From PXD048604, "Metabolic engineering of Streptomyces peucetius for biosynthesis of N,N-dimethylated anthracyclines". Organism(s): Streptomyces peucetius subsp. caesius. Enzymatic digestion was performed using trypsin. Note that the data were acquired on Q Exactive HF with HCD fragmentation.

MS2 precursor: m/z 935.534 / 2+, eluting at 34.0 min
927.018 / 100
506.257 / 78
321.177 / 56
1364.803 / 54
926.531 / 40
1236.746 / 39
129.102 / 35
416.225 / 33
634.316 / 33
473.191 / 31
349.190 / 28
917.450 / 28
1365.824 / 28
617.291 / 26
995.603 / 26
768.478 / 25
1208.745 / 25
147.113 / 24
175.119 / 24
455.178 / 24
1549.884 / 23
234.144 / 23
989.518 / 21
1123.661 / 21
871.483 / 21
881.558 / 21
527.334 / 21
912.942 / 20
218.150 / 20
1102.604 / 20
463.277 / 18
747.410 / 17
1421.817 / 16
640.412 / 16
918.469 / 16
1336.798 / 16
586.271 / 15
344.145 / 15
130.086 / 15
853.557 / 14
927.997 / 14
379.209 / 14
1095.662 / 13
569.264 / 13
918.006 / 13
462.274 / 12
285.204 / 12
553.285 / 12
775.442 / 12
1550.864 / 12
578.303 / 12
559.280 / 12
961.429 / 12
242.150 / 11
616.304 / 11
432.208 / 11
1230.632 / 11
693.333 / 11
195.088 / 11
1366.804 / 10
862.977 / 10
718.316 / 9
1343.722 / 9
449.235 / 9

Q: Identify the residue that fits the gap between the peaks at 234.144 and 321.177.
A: The observed gap, 87.033, agrees with the residue mass of serine (S), 87.032.

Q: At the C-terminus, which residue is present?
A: K = lysine.

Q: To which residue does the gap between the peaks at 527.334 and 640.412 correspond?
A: Subtraction gives 113.078, which matches the residue mass of leucine or isoleucine (L/I) (113.084).

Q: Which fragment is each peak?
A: [(129.102, "y1-H2O"), (130.086, "y1-NH3"), (147.113, "y1"), (234.144, "y2"), (242.150, "internal LQ"), (285.204, "b2"), (321.177, "y3"), (432.208, "y4-NH3"), (449.235, "y4"), (506.257, "y5"), (527.334, "b4"), (616.304, "y6-H2O"), (617.291, "y6-NH3"), (634.316, "y6"), (640.412, "b5"), (747.410, "y7"), (768.478, "b6"), (775.442, "b13^2"), (862.977, "y15-NH3^2"), (871.483, "y15^2"), (881.558, "b7"), (926.531, "p-H2O^2"), (927.018, "p-NH3^2"), (989.518, "y9"), (995.603, "b8"), (1095.662, "a9"), (1102.604, "y10"), (1123.661, "b9"), (1208.745, "a10"), (1230.632, "y11"), (1236.746, "b10"), (1343.722, "y12"), (1364.803, "b11"), (1421.817, "b12"), (1549.884, "b13")]

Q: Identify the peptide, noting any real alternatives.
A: KRLELQLNQLQGQSSK, probability 0.99

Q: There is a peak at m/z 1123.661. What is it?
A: The m/z 1123.661 peak is b9, meaning the first 9 residues (KRLELQLNQ), charge 1+.

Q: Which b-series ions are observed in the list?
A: b2, b4, b5, b6, b7, b8, b9, b10, b11, b12 and b13.

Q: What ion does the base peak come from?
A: Ion p-NH3^2 is the peak at m/z 927.018: the whole peptide after loss of ammonia.

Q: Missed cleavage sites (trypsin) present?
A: Number missed: 2, directly after K1 and R2.